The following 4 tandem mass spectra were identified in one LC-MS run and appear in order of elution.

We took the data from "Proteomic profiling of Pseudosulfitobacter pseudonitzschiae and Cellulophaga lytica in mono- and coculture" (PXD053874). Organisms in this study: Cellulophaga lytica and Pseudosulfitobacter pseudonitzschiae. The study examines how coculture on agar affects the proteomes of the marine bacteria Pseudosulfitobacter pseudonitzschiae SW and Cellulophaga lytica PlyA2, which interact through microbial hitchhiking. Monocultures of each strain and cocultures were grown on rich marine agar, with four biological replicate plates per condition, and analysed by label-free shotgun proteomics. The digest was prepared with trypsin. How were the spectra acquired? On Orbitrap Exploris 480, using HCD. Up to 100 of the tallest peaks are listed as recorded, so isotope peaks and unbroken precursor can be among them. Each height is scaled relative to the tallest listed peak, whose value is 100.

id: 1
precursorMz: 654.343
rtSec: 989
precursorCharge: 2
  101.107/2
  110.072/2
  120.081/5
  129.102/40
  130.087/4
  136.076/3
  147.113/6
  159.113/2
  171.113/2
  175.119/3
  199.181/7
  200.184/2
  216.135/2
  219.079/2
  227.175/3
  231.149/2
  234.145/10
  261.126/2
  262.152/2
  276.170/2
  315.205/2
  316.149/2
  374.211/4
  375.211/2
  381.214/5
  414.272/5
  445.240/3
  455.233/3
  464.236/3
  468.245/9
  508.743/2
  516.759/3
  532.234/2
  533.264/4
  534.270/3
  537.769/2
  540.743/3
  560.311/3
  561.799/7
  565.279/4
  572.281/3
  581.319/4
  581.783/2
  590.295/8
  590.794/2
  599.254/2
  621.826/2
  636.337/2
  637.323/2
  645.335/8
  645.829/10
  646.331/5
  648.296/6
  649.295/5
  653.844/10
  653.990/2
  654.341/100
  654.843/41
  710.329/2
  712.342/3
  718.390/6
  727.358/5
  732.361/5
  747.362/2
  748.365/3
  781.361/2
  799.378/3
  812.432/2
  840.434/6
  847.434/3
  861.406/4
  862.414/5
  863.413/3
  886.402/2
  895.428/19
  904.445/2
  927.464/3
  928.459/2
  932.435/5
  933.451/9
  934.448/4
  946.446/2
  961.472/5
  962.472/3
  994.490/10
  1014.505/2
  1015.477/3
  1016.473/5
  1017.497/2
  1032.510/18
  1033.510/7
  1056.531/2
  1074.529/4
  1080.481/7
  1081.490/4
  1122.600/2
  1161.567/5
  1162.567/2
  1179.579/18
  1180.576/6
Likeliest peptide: KFANEHISFSK (99%)
Explained intensity: 64%
Bond coverage: 10 of 10
Protein's organism: Cellulophaga lytica
Fragment ions: 654.341 p^2 | 654.843 p^2 iso1 | 129.102 y1-18 | 1032.510 y9 | 1179.579 y10 | 234.145 y2 | 645.829 p-17^2 | 468.245 y4 | 645.335 p-18^2 | 590.295 b5 | 1033.510 y9 iso1 | 840.434 b7 | 1180.576 y10 iso1 | 147.113 y1 | 718.390 y6 | 961.472 y8 | 1161.567 b10 | 120.081 imm. F | 727.358 b6 | 646.331 p-17^2 iso1 | 381.214 y3 | 130.087 y1-17 | 1074.529 b9 | 1015.477 y9-17 | 927.464 b8 | 516.759 y9^2 | 962.472 y8 iso1 | 847.434 y7 | 464.236 b8^2 | 455.233 b8-18^2 | 572.281 b5-18 | 276.170 b2 | 110.072 imm. H | 101.107 a1 | 216.135 y2-18 | 1162.567 b10 iso1 | 1014.505 y9-18 | 710.329 b6-17 | 581.783 y10-17^2 | 537.769 b9^2 | 928.459 b8 iso1 | 1056.531 b9-18
Likely interfering peptide: IIM[Oxidation]ANVDSAAER (2+), giving 175.119 y1 | 227.175 b2 | 374.211 b3 | 533.264 y5 | 648.296 y6 | 747.362 y7 | 861.406 y8

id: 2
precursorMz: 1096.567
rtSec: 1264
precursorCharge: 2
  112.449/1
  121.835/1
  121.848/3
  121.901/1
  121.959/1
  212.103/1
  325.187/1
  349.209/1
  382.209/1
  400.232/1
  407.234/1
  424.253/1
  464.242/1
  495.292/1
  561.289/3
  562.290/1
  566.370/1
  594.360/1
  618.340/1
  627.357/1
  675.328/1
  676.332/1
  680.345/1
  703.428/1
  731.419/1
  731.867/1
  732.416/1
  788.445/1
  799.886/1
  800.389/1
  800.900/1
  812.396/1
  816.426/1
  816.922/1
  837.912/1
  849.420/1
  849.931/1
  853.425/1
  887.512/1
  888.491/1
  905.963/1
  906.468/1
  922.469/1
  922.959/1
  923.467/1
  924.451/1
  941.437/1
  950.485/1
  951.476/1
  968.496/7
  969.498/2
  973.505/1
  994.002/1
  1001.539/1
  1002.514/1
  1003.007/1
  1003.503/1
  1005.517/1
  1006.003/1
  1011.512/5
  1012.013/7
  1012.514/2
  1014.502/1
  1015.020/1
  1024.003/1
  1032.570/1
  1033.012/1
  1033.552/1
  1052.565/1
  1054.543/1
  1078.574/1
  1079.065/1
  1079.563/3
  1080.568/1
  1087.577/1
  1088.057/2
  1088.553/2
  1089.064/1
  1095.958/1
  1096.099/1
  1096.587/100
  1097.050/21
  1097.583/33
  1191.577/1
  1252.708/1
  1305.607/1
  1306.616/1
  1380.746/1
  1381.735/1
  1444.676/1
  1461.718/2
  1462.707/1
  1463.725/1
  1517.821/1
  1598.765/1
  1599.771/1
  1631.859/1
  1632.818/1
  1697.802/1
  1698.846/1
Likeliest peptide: GIPNIVHGVNHLEHNPDTTK (99%)
Explained intensity: 21%
Bond coverage: 14 of 19
Protein's organism: Cellulophaga lytica
Fragment ions: 1012.013 y18^2 iso1 | 1011.512 y18^2 | 561.289 y5 | 1088.057 p-17^2 | 1088.553 p-17^2 iso1 | 1012.514 y18^2 iso2 | 1461.718 y13 | 675.328 y6 | 799.886 y14^2 | 1598.765 y14 | 731.419 b7 | 325.187 IPN internal | 1003.007 y18-18^2 iso1 | 1087.577 p-18^2 | 1599.771 y14 iso1 | 1631.859 b15 | 800.389 y14^2 iso1 | 1003.503 y18-18^2 iso2 | 812.396 y7 | 849.420 y15^2 | 1002.514 y18-18^2 | 816.426 b15^2 | 212.103 PN internal | 495.292 b5 | 887.512 b9 | 594.360 b6 | 1089.064 p-17^2 iso2 | 922.469 b17^2 | 424.253 PNIV internal | 562.290 y5 iso1 | 1380.746 b13 | 1517.821 b14 | 349.209 y3 | 676.332 y6 iso1 | 941.437 y8 | 382.209 b4 | 816.922 b15^2 iso1 | 906.468 y16^2 iso1 | 1305.607 y11 | 703.428 a7 | 1001.539 b10 | 1306.616 y11 iso1 | 1014.502 b19-18^2 | 1191.577 y10 | 732.416 b7 iso1 | 905.963 y16^2 | 788.445 b8 | 566.370 a6 | 464.242 y4 | 1444.676 y13-17 | 618.340 PNIVHG internal

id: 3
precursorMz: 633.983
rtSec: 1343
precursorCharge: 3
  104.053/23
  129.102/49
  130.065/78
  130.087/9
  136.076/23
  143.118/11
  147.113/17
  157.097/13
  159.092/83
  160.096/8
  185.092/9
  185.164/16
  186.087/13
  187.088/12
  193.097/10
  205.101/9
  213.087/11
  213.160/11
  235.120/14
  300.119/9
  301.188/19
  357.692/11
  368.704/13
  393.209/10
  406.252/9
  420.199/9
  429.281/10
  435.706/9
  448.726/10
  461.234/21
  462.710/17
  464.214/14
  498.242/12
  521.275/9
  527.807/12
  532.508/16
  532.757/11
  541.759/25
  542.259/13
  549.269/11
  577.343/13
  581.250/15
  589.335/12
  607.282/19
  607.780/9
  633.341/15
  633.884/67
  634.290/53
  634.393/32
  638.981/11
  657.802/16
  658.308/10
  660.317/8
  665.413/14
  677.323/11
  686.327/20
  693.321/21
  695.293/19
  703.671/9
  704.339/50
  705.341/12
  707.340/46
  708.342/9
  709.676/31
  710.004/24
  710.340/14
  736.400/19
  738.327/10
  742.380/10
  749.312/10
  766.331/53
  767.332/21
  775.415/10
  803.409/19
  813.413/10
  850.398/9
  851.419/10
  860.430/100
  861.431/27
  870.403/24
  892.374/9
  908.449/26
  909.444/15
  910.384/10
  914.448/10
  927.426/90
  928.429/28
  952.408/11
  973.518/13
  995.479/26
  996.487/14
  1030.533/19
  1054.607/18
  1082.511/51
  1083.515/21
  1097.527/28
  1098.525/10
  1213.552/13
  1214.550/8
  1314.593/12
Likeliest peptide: MRVDTTVGIGYGEDMKK (99%)
Explained intensity: 34%
Bond coverage: 9 of 16
Protein's organism: Cellulophaga lytica
Fragment ions: 860.430 b8 | 927.426 y8 | 704.339 b6 | 129.102 y1-18 | 707.340 y6 | 928.429 y8 iso1 | 1097.527 y10 | 861.431 b8 iso1 | 870.403 y7 | 136.076 imm. Y | 104.053 imm. M | 686.327 b6-18 | 803.409 b7 | 1030.533 b10 | 147.113 y1 | 464.214 y8^2 | 973.518 b9 | 705.341 b6 iso1 | 549.269 y10^2 | 1098.525 y10 iso1 | 775.415 a7 | 708.342 y6 iso1 | 406.252 y3 | 130.087 y1-17 | 521.275 y4 | 435.706 y7^2
Likely interfering peptide: ANPHSMGAWSPDSKSQVATMSSGDFKANEK (5+), giving 186.087 b2 | 420.199 b4 | 461.234 y4 | 695.293 b7 | 736.400 y6 | 766.331 b8 | 908.449 y8 | 952.408 b9 | 995.479 y9 | 1082.511 y10 | 1213.552 y11 | 1314.593 y12

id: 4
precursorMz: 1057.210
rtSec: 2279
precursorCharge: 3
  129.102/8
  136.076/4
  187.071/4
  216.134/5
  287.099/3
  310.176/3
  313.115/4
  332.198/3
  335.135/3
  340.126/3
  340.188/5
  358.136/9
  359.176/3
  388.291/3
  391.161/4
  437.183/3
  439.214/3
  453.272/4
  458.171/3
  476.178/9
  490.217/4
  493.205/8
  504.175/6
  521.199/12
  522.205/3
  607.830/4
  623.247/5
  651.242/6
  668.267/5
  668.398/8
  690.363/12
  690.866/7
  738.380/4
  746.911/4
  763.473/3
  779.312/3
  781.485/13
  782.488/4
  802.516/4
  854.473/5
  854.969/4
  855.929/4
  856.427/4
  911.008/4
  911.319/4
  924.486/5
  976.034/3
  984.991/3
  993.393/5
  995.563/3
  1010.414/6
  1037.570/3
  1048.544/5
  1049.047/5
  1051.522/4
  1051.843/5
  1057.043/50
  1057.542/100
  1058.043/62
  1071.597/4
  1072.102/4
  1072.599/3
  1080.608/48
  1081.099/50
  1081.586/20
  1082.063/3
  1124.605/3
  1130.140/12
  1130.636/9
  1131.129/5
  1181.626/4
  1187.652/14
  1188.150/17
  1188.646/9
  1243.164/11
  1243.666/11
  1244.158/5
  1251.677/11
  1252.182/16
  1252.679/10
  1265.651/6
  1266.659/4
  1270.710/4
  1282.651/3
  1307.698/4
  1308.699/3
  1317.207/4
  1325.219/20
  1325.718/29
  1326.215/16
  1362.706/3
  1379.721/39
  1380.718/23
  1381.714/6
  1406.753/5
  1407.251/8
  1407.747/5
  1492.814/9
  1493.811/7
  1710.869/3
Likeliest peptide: ADGNYFQDVPLEISKLPTGSLSVNGKEYK (99%)
Explained intensity: 58%
Bond coverage: 19 of 28
Protein's organism: Cellulophaga lytica
Fragment ions: 1080.608 y20^2 | 1379.721 y13 | 1325.718 y24^2 iso1 | 1380.718 y13 iso1 | 1325.219 y24^2 | 1188.150 y22^2 iso1 | 1326.215 y24^2 iso2 | 1252.182 y23^2 iso1 | 1187.652 y22^2 | 521.199 b5 | 690.363 y13^2 | 1130.140 y21^2 | 1243.666 y23-17^2 iso1 | 1251.677 y23^2 | 1243.164 y23-17^2 | 1252.679 y23^2 iso2 | 358.136 b4 | 1492.814 y14 | 1130.636 y21^2 iso1 | 1188.646 y22^2 iso2 | 493.205 a5 | 129.102 y1-18 | 1407.251 y25^2 iso1 | 668.398 PLEISK internal | 1493.811 y14 iso1 | 690.866 y13^2 iso1 | 1265.651 y12-17 | 504.175 b5-17 | 1381.714 y13 iso2 | 651.242 b6-17 | 1010.414 b9 | 924.486 y8 | 1407.747 y25^2 iso2 | 854.473 y16^2 | 1131.129 y21^2 iso2 | 1406.753 y25^2 | 993.393 b9-17 | 340.188 PLE internal | 1244.158 y23-17^2 iso2 | 216.134 SK internal | 668.267 b6 | 1266.659 y12-17 iso1 | 391.161 FQD internal | 1071.597 y20-18^2 | 911.008 y17^2 | 738.380 y6 | 1181.626 y11 | 1072.102 y20-18^2 iso1 | 453.272 PLEI internal | 1051.522 p-17^3 | 854.969 y16^2 iso1 | 746.911 y14^2 | 136.076 imm. Y | 187.071 b2 | 1124.605 y10 | 439.214 y3 | 1362.706 y13-17 | 1072.599 y20-18^2 iso2 | 310.176 y2 | 1282.651 y12 | 779.312 b7-17 | 287.099 DGN internal | 340.126 b4-18 | 522.205 b5 iso1 | 335.135 GNY internal | 1037.570 y9